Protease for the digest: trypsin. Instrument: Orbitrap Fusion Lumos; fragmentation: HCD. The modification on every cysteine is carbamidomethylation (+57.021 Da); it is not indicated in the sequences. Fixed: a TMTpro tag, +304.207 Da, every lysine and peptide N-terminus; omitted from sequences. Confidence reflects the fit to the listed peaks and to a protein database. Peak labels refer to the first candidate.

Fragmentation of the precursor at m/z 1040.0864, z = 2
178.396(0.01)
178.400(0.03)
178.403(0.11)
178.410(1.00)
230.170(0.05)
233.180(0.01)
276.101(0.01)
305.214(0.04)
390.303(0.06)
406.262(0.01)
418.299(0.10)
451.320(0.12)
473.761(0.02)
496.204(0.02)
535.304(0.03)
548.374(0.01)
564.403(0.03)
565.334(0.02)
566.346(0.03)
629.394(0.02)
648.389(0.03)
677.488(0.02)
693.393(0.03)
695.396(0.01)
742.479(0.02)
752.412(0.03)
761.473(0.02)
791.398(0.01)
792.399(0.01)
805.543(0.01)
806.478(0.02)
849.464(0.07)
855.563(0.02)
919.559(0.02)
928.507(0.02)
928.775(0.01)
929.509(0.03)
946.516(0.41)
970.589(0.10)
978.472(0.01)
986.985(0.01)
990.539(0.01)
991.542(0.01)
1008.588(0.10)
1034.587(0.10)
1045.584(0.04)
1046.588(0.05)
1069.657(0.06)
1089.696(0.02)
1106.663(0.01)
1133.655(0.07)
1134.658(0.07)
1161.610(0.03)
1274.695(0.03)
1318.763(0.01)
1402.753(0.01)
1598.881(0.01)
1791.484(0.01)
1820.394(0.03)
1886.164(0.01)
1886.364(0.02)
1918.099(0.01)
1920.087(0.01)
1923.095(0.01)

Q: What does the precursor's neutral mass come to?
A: It is 2078.158 Da, since (m/z − 1.00728) × 2 gives that value.

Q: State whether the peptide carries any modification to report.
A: Yes, it carries oxidation on M2.

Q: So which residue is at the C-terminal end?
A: Lysine (K)

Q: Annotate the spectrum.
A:
  451.320 y1
  566.346 y2
  752.412 y4
  849.464 y5
  946.516 y6
  473.761 y6++
  1045.584 y7
  418.299 b1
  565.334 b2
  693.393 b3
  806.478 b4
  919.559 b5
  1034.587 b6
  1133.655 b7
  928.507 y6-H2O
  629.394 b3-CH4SO
  742.479 b4-CH4SO
  855.563 b5-CH4SO
  970.589 b6-CH4SO
  1069.657 b7-CH4SO
  390.303 a1
  496.204 int. PPGED
  305.214 intact tag
  929.509 y6-H2O M+1
  1046.588 y7 M+1
  1134.658 b7 M+1

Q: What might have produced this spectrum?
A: IM[Oxidation]QLLDVPPGEDK
Assignment confidence: 99%
Close rivals: none found

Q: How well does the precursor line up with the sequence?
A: The calculated value is m/z 1040.0862, and the resulting error is +0.2 ppm.

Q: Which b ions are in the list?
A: b1, b2, b3, b4, b5, b6 and b7.

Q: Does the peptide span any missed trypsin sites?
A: No site was missed.

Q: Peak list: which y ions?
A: y1, y2, y4, y5, y6 and y7.